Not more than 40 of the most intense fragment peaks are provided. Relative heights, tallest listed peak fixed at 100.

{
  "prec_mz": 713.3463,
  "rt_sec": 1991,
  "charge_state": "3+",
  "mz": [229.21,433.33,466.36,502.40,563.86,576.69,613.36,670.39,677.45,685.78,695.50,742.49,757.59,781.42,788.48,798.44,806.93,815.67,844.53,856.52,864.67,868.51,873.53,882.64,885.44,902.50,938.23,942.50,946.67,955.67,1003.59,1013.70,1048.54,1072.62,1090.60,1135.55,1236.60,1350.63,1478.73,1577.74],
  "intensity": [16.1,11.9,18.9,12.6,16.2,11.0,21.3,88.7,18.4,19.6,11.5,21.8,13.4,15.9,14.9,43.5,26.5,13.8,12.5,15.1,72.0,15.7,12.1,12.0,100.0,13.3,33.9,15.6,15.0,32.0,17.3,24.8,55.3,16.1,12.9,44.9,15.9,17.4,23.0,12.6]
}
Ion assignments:
466.36  y4
613.36  y5 +F
670.39  y6 +G
798.44  y7 +Q
885.44  y8 +S
1048.54  y9 +Y
1135.55  y10 +S
1236.60  y11 +T
1350.63  y12 +N
1478.73  y13 +Q
1577.74  y14 +V
955.67  y17^2 +FGK
229.21  b2 +ID
433.33  b4 +FG
788.48  b7 +KVQ
902.50  b8 +N
1003.59  b9 +T
502.40  b9^2
1090.60  b10 +S
781.42  y7-17
868.51  y8-17
844.53  y15-18^2
946.67  y17-18^2
1072.62  b10-18
Rank 1: IDFGKVQNTSYSQGFFGSR, 0.99
Modifications: none
Mass error: -2.7 ppm
Neutral mass: 2137.017 Da

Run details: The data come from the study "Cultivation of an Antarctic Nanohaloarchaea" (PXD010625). Protease used: trypsin. Acquisition instrument: Orbitrap Fusion Lumos. Fragment tolerance: 0.5 m/z.